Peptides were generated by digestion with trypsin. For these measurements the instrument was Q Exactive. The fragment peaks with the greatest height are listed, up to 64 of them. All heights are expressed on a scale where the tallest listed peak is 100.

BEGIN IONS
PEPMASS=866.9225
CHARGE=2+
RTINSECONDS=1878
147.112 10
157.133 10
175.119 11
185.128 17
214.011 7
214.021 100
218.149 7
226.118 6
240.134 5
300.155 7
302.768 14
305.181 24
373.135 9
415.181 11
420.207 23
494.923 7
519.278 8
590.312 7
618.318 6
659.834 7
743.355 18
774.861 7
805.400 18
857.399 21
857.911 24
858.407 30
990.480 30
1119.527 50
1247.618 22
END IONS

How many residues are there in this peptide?
17 residues in total.

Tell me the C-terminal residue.
Lysine, i.e. K.

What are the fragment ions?
147.112 y1 +K
218.149 y2 +A
305.181 y3 +S
420.207 y4 +D
519.278 y5 +V
590.312 y6 +A
805.400 y8 +SQ
990.480 y10 +NA
1119.527 y11 +Q(deam)
1247.618 y12 +K
659.834 y13++ +A
774.861 y15++ +DD
185.128 b2 +AL
300.155 b3 +D
415.181 b4 +D
743.355 b7 +AKQ(deam)
857.399 b8 +N
157.133 a2
857.911 p-H2O++
858.407 p-NH3++

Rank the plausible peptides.
1) ALDDAKQ(deam)NASQAVDSAK (confident)